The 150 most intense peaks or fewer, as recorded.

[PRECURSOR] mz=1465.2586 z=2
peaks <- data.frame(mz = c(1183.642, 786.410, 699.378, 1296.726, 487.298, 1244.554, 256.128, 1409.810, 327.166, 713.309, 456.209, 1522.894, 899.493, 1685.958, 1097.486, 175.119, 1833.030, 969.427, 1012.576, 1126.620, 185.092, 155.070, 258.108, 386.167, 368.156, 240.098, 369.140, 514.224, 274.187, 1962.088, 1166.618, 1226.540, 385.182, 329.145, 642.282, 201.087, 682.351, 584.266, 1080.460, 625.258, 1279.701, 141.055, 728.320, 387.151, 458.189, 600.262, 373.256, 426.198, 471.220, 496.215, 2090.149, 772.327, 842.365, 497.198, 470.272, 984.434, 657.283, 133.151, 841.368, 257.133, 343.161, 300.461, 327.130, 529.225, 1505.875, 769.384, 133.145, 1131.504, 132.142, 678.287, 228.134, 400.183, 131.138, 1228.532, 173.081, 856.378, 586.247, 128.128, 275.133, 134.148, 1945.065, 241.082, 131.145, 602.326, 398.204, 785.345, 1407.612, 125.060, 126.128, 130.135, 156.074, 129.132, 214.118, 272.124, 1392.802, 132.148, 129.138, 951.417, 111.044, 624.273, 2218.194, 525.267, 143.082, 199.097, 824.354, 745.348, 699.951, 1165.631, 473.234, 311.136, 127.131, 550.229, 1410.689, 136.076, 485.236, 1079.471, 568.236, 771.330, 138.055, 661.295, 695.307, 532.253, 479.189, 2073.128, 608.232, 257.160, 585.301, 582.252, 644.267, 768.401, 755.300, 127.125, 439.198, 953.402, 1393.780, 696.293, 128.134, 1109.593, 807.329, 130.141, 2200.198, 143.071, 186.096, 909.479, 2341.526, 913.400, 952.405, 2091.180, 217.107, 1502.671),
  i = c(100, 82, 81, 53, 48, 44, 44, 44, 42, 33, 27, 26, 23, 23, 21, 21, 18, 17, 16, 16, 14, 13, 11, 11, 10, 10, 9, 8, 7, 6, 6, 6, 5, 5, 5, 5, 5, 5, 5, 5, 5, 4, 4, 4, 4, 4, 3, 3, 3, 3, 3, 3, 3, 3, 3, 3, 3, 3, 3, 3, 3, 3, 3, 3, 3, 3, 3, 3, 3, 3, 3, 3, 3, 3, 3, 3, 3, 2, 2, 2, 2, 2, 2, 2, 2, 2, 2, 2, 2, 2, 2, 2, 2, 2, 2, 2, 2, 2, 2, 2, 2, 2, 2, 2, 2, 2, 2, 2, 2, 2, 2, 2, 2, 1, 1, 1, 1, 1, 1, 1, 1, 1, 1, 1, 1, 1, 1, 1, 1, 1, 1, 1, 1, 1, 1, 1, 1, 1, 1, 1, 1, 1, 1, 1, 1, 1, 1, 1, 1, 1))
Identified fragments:
y1+ +R	175.119
y2+ +V	274.187
y3+ +V	373.256
y4+ +N	487.298
y5+ +D	602.326
y6+ +P	699.378
y7+ +S	786.410
y8+ +L	899.493
y9+ +L	1012.576
y10+ +N	1126.620
y11+ +G	1183.642
y12+ +L	1296.726
y13+ +L	1409.810
y14+ +L	1522.894
y15+ +Y	1685.958
y16+ +F	1833.030
b2+ +(ac)-AA	185.092
b3+ +A	256.128
b4+ +A	327.166
b5+ +E	456.209
b6+ +Q	584.266
b7+ +E	713.309
b8+ +Q	841.368
b9+ +Q	969.427
b10+ +Q	1097.486
b11+ +F	1244.554
b12+ +Y	1407.612
y2-NH3+	257.160
y4-NH3+	470.272
y5-NH3+	585.301
y6-NH3+	682.351
y7-H2O+	768.401
y7-NH3+	769.384
y10-NH3+	1109.593
y11-H2O+	1165.631
y11-NH3+	1166.618
y12-NH3+	1279.701
y14-NH3+	1505.875
b9-H2O+	951.417
b9-NH3+	952.405
b10-H2O+	1079.471
b10-NH3+	1080.460
b11-H2O+	1226.540
a3+	228.134
internal-AA	143.082
internal-AE	201.087
internal-NV	214.118
internal-EQ-H2O	240.098
internal-EQ	258.108
internal-AAE	272.124
internal-FY	311.136
internal-PDN	327.130
internal-AEQ	329.145
internal-AAAE	343.161
internal-QEQ-H2O	368.156
internal-EQE-H2O	369.140
internal-QQQ	385.182
internal-QEQ	386.167
internal-EQE	387.151
internal-AAEQ	400.183
internal-PDNV	426.198
internal-QFY	439.198
internal-AEQE	458.189
internal-QEQQ	514.224
internal-PDNVV	525.267
internal-QQQF	532.253
Imm-Y	136.076
tag reporter	126.128
tag reporter	127.125
tag reporter	127.131
tag reporter	128.128
tag reporter	128.134
tag reporter	129.132
tag reporter	129.138
tag reporter	130.135
tag reporter	130.141
tag reporter	131.138
tag reporter	131.145
tag reporter	132.142
tag reporter	132.148
tag reporter	133.145
tag reporter	133.151
tag reporter	134.148
b2+ isotope	186.096
b3+ isotope	257.133
b8+ isotope	842.365
b9-NH3+ isotope	953.402
Interpretation: (ac)-AAAAEQEQQQFYLLLGNLLSPDNVVR
Confidence in the match: 0.99
Runners-up: none
Modified residues: acetylation on the N-terminus
Elemental formula: C130H205N35O42
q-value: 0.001
Protein: Importin-5 (IPO5, A0A9F2QA88)
Residues: 2-27
Organism: Python bivittatus

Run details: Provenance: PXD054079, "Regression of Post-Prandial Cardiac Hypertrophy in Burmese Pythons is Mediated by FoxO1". The sample under study is from Python bivittatus. Sample conditions: material: heart ventricle tissue; mixed: pooled feeding timepoints (TMT multiplex). Digestion enzyme: trypsin. These spectra were measured on Q Exactive HF-X. Processing: isotope clusters collapsed and converted to charge 1; other peaks left as measured.